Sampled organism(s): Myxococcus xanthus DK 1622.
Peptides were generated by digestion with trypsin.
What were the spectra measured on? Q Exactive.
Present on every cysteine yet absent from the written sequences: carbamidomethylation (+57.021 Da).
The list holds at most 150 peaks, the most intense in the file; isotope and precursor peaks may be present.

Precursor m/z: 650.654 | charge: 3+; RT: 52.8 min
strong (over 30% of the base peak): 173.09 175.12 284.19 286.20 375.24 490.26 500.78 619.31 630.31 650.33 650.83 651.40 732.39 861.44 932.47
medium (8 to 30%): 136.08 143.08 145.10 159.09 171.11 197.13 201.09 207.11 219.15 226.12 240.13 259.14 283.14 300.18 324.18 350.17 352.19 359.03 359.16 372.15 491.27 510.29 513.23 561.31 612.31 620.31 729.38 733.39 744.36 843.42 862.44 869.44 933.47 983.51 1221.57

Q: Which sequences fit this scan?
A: TATEQVVASMAEIEDVTR [99%]

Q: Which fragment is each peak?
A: 619.31 -> y5; 732.39 -> y6; 932.47 -> y8; 861.44 -> y7; 175.12 -> y1; 490.26 -> y4; 630.31 -> b6; 173.09 -> b2; 375.24 -> y3; 359.16 -> internal-TEQ; 869.44 -> b9-H2O; 933.47 -> y8 isotope; 733.39 -> y6 isotope; 620.31 -> y5 isotope; 862.44 -> y7 isotope; 843.42 -> y7-H2O; 491.27 -> y4 isotope; 513.23 -> b5-H2O; 259.14 -> y2-NH3; 201.09 -> internal-AE; 729.38 -> b7; 1221.57 -> y11; 171.11 -> internal-VA; 612.31 -> b6-H2O; 145.10 -> a2

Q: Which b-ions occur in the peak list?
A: b2, b6 and b7.

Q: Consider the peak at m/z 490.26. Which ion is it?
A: The annotation at m/z 490.26 is y4, which stands for the last 4 residues (DVTR), charge 1+.

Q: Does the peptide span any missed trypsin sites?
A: It has none.

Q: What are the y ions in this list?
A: y1, y3, y4, y5, y6, y7, y8 and y11.